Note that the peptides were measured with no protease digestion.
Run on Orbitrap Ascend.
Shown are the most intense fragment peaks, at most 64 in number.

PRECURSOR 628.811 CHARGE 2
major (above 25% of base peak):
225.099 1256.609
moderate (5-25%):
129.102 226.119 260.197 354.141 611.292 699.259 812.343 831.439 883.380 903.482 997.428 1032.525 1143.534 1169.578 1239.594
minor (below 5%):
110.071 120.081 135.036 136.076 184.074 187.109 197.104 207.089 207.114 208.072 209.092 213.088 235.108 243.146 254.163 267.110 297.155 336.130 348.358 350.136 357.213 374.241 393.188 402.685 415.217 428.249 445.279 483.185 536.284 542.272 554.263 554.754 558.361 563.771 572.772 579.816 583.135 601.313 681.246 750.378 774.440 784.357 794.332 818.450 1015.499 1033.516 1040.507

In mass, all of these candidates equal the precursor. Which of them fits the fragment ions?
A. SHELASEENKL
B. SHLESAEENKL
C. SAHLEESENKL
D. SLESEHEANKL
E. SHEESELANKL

SHEESELANKL, choice E.

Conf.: 99%
Peak labels: precursor = 1256.609, b2 = 225.099, y9 = 1032.525, b8 = 883.380, b7 = 812.343, b6 = 699.259, b9 = 997.428, y10 = 1169.578, b3 = 354.141, y8 = 903.482, y2 = 260.197, a2 = 197.104, b4 = 483.185, internal-NK = 243.146, y9-NH3 = 1015.499, y5 = 558.361, b6-H2O = 681.246, y7 = 774.440, b10-NH3^2+ = 554.754, y4 = 445.279, b7-H2O = 794.332, b6^2+ = 350.136, b2-H2O = 207.089, b3-H2O = 336.130, internal-HE = 267.110, imm(H) = 110.071, b10-H2O^2+ = 554.263, y4-NH3 = 428.249, y3 = 374.241, y3-NH3 = 357.213